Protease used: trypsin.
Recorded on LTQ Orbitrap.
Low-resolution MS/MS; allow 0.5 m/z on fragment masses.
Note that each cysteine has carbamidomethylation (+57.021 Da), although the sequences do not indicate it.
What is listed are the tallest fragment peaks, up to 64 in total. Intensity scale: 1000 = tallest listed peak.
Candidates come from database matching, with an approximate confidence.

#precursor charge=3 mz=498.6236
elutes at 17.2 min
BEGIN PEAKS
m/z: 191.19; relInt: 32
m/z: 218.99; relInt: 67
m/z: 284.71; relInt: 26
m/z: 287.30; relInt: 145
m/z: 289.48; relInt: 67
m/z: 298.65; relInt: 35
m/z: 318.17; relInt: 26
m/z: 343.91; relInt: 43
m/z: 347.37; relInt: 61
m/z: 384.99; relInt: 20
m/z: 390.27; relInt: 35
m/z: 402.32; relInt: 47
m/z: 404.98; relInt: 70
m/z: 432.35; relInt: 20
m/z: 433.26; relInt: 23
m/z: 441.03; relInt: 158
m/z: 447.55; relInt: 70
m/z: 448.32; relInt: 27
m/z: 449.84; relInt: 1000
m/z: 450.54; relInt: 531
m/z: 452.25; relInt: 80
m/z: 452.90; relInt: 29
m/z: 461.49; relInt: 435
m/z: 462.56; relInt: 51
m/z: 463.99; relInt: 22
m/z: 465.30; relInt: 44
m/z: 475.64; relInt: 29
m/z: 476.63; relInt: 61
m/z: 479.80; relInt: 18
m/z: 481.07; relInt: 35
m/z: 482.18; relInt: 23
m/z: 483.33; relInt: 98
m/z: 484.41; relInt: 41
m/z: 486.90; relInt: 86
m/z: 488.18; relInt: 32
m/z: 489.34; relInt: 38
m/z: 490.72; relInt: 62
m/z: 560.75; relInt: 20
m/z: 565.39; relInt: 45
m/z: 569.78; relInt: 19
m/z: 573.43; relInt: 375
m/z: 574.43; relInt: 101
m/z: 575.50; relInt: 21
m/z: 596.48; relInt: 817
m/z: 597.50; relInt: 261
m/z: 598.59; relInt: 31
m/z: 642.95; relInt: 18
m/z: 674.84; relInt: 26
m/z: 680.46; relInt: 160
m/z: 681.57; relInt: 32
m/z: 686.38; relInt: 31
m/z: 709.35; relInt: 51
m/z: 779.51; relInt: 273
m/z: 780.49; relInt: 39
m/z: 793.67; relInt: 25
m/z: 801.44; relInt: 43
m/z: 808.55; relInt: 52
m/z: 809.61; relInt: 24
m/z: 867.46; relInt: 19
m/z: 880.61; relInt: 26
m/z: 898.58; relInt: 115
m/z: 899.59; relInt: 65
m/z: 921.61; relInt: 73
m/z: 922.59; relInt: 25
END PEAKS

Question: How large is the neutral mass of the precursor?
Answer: 1492.849 Da, where the mass equals 3 times (m/z − 1.00728).

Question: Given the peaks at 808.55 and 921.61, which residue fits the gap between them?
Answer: With a residue mass of 113.08, leucine or isoleucine (L/I) matches the gap of 113.06.

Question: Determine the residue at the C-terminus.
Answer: K, that is, lysine.

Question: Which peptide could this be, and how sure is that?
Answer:
  KPVASLPDLPTLDK: 99%

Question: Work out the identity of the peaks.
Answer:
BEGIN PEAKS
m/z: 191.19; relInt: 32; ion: ?
m/z: 218.99; relInt: 67; ion: ?
m/z: 284.71; relInt: 26; ion: ?
m/z: 287.30; relInt: 145; ion: y5++
m/z: 289.48; relInt: 67; ion: ?
m/z: 298.65; relInt: 35; ion: ?
m/z: 318.17; relInt: 26; ion: ?
m/z: 343.91; relInt: 43; ion: ?
m/z: 347.37; relInt: 61; ion: b7++
m/z: 384.99; relInt: 20; ion: ?
m/z: 390.27; relInt: 35; ion: ?
m/z: 402.32; relInt: 47; ion: ?
m/z: 404.98; relInt: 70; ion: b8++
m/z: 432.35; relInt: 20; ion: ?
m/z: 433.26; relInt: 23; ion: ?
m/z: 441.03; relInt: 158; ion: y8-H2O++
m/z: 447.55; relInt: 70; ion: ?
m/z: 448.32; relInt: 27; ion: ?
m/z: 449.84; relInt: 1000; ion: y8++
m/z: 450.54; relInt: 531; ion: ?
m/z: 452.25; relInt: 80; ion: b9-H2O++
m/z: 452.90; relInt: 29; ion: ?
m/z: 461.49; relInt: 435; ion: b9++
m/z: 462.56; relInt: 51; ion: ?
m/z: 463.99; relInt: 22; ion: ?
m/z: 465.30; relInt: 44; ion: ?
m/z: 475.64; relInt: 29; ion: ?
m/z: 476.63; relInt: 61; ion: ?
m/z: 479.80; relInt: 18; ion: ?
m/z: 481.07; relInt: 35; ion: ?
m/z: 482.18; relInt: 23; ion: ?
m/z: 483.33; relInt: 98; ion: b5
m/z: 484.41; relInt: 41; ion: b5 13C
m/z: 486.90; relInt: 86; ion: ?
m/z: 488.18; relInt: 32; ion: ?
m/z: 489.34; relInt: 38; ion: ?
m/z: 490.72; relInt: 62; ion: ?
m/z: 560.75; relInt: 20; ion: ?
m/z: 565.39; relInt: 45; ion: ?
m/z: 569.78; relInt: 19; ion: ?
m/z: 573.43; relInt: 375; ion: y5
m/z: 574.43; relInt: 101; ion: y5 13C
m/z: 575.50; relInt: 21; ion: ?
m/z: 596.48; relInt: 817; ion: b6
m/z: 597.50; relInt: 261; ion: b6 13C
m/z: 598.59; relInt: 31; ion: ?
m/z: 642.95; relInt: 18; ion: ?
m/z: 674.84; relInt: 26; ion: ?
m/z: 680.46; relInt: 160; ion: ?
m/z: 681.57; relInt: 32; ion: ?
m/z: 686.38; relInt: 31; ion: ?
m/z: 709.35; relInt: 51; ion: ?
m/z: 779.51; relInt: 273; ion: ?
m/z: 780.49; relInt: 39; ion: ?
m/z: 793.67; relInt: 25; ion: ?
m/z: 801.44; relInt: 43; ion: y7
m/z: 808.55; relInt: 52; ion: b8
m/z: 809.61; relInt: 24; ion: b8 13C
m/z: 867.46; relInt: 19; ion: ?
m/z: 880.61; relInt: 26; ion: ?
m/z: 898.58; relInt: 115; ion: y8
m/z: 899.59; relInt: 65; ion: y8 13C
m/z: 921.61; relInt: 73; ion: b9
m/z: 922.59; relInt: 25; ion: b9 13C
END PEAKS

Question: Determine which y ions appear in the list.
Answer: y5, y7 and y8.

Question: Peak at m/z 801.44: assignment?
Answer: The peak at m/z 801.44 comes from y7, that is, the last 7 residues (DLPTLDK), charge 1+.

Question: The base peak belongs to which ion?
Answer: You are looking at y8++ at m/z 449.84, which corresponds to the last 8 residues (PDLPTLDK), charge 2+.

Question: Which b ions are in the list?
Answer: b5, b6, b7, b8 and b9.